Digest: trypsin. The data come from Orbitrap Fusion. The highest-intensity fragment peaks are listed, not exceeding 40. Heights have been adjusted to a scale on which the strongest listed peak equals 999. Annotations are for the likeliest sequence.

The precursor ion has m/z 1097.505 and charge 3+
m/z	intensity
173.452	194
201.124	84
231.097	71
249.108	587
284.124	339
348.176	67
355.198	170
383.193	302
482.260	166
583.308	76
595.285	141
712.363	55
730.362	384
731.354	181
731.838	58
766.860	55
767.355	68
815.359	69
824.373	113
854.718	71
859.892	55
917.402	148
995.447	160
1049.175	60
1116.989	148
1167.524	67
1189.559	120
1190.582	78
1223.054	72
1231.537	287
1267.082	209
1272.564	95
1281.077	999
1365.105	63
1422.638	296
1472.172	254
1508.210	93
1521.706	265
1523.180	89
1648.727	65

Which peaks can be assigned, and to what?
249.108  y(2) +TE
348.176  y(3) +V
730.362  y(7)
1189.559  b(9)
595.285  b(9)^2
766.860  b(14)^2
824.373  b(15)^2 +D
859.892  b(16)^2 +A
917.402  b(17)^2 +D
995.447  b(19)^2 +GV
1116.989  b(21)^2 +NE
1167.524  b(22)^2 +T
1231.537  b(23)^2 +Q
1281.077  b(24)^2 +V
1422.638  b(27)^2 +PAD
1472.172  b(28)^2 +V
1521.706  b(29)^2 +V
231.097  y(2)-18
815.359  b(15)-18^2
1272.564  b(24)-17^2
201.124  int VT
284.124  int PAD
383.193  int VPAD
482.260  int PADVV
583.308  int PADVVT

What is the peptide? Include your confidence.
RRQEEVFEDGSGAADADGVNETQVPADVVTE, 99%

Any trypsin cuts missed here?
2 (after R1 and R2).

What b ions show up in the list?
b9, b14, b15, b16, b17, b19, b21, b22, b23, b24, b27, b28 and b29.

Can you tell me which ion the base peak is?
m/z 1281.077 represents b(24)^2, namely the first 24 residues (RRQEEVFEDGSGAADADGVNETQV), charge 2+.